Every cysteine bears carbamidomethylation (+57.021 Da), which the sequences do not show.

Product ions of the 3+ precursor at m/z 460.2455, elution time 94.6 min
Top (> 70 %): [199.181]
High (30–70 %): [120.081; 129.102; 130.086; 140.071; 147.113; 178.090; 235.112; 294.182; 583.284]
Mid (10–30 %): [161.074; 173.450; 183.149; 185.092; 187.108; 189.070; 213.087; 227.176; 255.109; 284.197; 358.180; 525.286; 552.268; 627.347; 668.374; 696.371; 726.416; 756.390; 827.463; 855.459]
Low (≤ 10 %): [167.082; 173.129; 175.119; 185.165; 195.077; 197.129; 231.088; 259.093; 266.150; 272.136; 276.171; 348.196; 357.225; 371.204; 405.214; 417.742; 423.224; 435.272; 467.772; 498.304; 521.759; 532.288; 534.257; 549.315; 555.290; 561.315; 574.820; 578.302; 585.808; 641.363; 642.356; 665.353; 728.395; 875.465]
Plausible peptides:
  ETVDRLLEEFK (prob. 99%)
Chemical formula: C61H99N15O21 | Theoretical neutral mass: 1377.7140 Da | Intensity explained: 37% | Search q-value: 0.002 | Taxon: Fusobacterium nucleatum | Precursor neutral mass: 1377.715 Da | Stretches of unproven order: E1-T2, R5-L6
Identified fragments:
120.081,imm F
583.284,b5-H2O
129.102,y1-H2O
294.182,y2
147.113,y1
130.086,y1-NH3
525.286,y8^2+
213.087,b2-H2O
827.463,b7
552.268,y4
696.371,b6-H2O
405.214,y3-H2O
534.257,y4-H2O
574.820,y9^2+
371.204,VDR internal
423.224,y3
276.171,y2-H2O
467.772,y7^2+
498.304,DRLL internal
665.353,y5

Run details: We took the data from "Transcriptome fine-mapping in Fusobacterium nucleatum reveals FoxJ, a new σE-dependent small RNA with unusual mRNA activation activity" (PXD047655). Organism(s): Fusobacterium nucleatum subsp. nucleatum ATCC 23726. Sample details: strain: ATCC 23726; material: cells; genome: NZ_CP028109.1. Proteins were digested with trypsin. How were the spectra acquired? On Orbitrap Fusion, using HCD.